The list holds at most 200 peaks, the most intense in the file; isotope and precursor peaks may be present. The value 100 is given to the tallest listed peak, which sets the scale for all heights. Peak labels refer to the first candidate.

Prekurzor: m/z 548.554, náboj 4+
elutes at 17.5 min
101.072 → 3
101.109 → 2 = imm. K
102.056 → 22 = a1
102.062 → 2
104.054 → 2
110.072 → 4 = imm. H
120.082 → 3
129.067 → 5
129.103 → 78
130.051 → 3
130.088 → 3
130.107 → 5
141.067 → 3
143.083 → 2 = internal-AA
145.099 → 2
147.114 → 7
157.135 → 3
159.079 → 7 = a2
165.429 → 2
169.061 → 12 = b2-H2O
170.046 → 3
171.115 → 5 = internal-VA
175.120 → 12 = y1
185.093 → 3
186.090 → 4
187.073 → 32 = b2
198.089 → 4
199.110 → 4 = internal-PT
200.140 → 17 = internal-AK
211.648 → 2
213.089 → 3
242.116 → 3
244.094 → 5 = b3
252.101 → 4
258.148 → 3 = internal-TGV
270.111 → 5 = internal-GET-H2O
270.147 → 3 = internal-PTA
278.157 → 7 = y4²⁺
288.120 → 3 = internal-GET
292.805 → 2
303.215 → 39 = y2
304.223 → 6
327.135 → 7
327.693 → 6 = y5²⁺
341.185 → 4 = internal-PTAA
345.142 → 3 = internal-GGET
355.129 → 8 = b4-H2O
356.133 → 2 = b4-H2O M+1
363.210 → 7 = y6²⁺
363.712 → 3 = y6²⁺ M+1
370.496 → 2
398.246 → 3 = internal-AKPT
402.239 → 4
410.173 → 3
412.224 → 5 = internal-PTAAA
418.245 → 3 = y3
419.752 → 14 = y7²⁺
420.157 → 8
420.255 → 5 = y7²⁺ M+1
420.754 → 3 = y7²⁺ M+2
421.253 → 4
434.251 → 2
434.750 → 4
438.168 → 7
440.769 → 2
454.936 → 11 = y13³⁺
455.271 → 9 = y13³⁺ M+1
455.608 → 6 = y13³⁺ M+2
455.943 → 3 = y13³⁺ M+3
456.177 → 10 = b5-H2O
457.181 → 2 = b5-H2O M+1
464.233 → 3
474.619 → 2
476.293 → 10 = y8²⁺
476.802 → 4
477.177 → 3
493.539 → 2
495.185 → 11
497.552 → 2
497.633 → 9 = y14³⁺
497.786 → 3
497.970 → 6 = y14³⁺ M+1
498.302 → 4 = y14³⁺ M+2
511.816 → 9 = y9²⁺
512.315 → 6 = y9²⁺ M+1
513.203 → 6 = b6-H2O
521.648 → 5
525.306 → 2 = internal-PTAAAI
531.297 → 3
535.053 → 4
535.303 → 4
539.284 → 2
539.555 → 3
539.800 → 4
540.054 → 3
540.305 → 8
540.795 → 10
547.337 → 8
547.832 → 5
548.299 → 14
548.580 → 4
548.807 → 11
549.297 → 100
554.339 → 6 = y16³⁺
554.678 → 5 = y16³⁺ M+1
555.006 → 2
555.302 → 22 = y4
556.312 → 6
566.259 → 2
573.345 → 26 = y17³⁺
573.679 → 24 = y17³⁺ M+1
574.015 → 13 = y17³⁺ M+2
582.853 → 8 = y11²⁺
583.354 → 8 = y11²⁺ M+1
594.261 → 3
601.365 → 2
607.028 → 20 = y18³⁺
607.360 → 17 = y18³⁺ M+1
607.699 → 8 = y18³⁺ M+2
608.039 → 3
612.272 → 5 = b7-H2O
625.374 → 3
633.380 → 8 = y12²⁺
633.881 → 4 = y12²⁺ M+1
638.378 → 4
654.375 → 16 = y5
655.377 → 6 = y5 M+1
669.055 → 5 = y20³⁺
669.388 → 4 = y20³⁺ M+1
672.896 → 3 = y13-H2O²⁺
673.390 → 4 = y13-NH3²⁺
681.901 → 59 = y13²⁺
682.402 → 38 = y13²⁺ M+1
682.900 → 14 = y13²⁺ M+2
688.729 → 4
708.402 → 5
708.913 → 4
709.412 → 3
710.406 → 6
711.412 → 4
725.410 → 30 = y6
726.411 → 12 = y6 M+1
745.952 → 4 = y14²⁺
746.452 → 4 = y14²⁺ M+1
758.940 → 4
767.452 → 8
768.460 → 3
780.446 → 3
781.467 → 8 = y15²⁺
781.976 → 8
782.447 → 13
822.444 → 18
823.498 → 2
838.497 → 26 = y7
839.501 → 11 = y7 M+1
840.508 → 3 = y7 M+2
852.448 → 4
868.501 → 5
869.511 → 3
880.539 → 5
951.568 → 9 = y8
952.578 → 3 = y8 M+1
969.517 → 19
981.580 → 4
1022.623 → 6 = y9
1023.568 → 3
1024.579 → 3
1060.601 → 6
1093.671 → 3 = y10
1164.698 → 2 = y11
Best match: EGGETGVAKPTAAAILAVHDKR (confidence 99%)
Modifications: none | Matched intensity: 58% | Bonds covered: 20 of 21 | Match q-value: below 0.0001 | Stretches of unproven order: E1-G2

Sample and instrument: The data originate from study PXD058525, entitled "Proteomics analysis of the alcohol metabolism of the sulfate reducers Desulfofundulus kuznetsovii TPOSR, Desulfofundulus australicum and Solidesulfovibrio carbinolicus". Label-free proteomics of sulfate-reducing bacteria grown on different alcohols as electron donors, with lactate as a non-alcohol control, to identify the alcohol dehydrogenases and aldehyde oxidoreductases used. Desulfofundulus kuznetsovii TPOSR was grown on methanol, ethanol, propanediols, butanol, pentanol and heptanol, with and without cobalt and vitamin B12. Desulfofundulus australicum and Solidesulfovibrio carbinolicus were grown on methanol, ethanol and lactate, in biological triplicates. Sample details: material: cells; genotype: wild type; treatment: electron donor: ethanol; dose: 20 mM; medium: sulfate basal medium with cobalt and vitamin B12; time: mid-exponential phase. Protease for the digest: trypsin. The fragmentation method was HCD, and the measurements were made on Orbitrap Exploris 480.